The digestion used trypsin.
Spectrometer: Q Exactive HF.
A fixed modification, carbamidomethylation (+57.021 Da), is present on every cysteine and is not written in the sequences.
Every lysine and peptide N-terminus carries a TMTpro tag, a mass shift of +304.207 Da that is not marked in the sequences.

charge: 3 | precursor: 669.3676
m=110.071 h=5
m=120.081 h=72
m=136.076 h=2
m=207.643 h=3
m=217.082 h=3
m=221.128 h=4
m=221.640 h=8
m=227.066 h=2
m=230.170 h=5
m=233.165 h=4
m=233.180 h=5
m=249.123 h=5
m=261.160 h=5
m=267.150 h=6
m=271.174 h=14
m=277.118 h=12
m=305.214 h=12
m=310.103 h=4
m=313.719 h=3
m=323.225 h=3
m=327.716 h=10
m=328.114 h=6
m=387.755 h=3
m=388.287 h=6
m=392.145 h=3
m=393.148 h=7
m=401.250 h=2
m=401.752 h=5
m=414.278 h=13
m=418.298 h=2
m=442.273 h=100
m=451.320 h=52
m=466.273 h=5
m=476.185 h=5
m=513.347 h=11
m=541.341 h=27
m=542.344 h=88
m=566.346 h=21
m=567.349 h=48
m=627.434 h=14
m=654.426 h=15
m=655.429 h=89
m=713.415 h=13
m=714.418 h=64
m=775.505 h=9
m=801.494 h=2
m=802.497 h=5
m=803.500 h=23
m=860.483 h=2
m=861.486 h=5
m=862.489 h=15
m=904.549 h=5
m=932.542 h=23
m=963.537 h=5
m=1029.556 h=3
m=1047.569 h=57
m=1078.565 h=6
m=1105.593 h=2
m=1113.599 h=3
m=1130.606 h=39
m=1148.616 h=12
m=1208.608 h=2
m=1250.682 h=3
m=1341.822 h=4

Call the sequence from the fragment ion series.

With m/z 669.3676 and charge 3+, the precursor has a neutral mass of 2005.081 Da.

y series, read from the C-terminus, beginning at water plus a proton (19.018):
y1 451.320: +432.302 = K(+304.21)
y2 566.346: +115.026 = D
y3 713.415: +147.069 = F
y4 860.483: +147.068 = F
Remaining mass between the last y ion and MH+: 1145.61 = a stretch that the mass alone does not identify

The b ladder begins at 1.007 (a proton) and is read from the N-terminus:
b1 442.273: +441.266 = H with the terminal +304.21
b2 541.341: +99.068 = V
b3 654.426: +113.085 = L/I
b4 801.494: +147.068 = F

b 801.494 plus y 860.483 differs from the neutral mass plus two protons by 345.12 = a stretch that the mass alone does not identify

The steps fix HVLF<345.12>FFDK, where a mass stands for residues that they leave open. Read L as L or I.

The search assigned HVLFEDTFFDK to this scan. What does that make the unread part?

EDT weighs 345.117, for the gap of 345.12.
Calculated mass 2005.081 Da; observed 2005.081 Da.

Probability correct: 99%
Peak labels:
- 110.071: imm H
- 120.081: imm F
- 221.640: b1^2
- 271.174: b2^2
- 305.214: cleaved tag
- 327.716: b3^2
- 392.145: internal FED
- 401.250: b4^2
- 414.278: a1
- 442.273: b1
- 451.320: y1
- 513.347: a2
- 541.341: b2
- 566.346: y2
- 654.426: b3
- 713.415: y3
- 801.494: b4
- 860.483: y4